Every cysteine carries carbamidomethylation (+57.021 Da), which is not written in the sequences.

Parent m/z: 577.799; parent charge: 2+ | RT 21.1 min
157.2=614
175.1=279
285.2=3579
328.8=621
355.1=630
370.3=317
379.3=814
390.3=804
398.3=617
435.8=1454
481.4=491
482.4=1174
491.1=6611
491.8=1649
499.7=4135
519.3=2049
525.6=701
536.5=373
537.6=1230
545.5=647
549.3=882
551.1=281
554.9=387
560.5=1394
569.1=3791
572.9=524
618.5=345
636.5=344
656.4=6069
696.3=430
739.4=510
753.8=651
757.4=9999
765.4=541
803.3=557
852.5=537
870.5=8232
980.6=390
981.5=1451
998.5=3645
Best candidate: GVQLTHENTR - firm
PTMs: none
Backbone bonds with an ion: 8 of 9
Measured neutral mass: 1153.583 Da
Fragment annotation:
y1 175.1
b3 285.2
y5++ 328.8
a4 370.3
y6++ 379.3
y3 390.3
b4 398.3
y7++ 435.8
b5-H2O 481.4
b9++ or y8-H2O++ 491.1
y8++ 499.7
y4 519.3
y9++ 549.3
parent-H2O++ 569.1
b6-H2O 618.5
b6 636.5
y5 656.4
y6-H2O 739.4
y6 757.4
b7 765.4
y7-H2O 852.5
y7 870.5
y8-NH3 981.5
y8 998.5

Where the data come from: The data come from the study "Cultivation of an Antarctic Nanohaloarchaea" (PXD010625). Conditions of this sample: run type: fraction series; organism: Candidatus Nanohaloarchaeum antarcticus with Halorubrum lacusprofundi (enrichment co-culture); material: cells (whole cell protein extract); extract: SDS-PAGE gel slice, in-gel trypsin digest; fraction: gel slice 52-95 kDa. For digestion, trypsin was used. Which instrument? Orbitrap Fusion Lumos. Fragment m/z values are accurate only to about 0.5.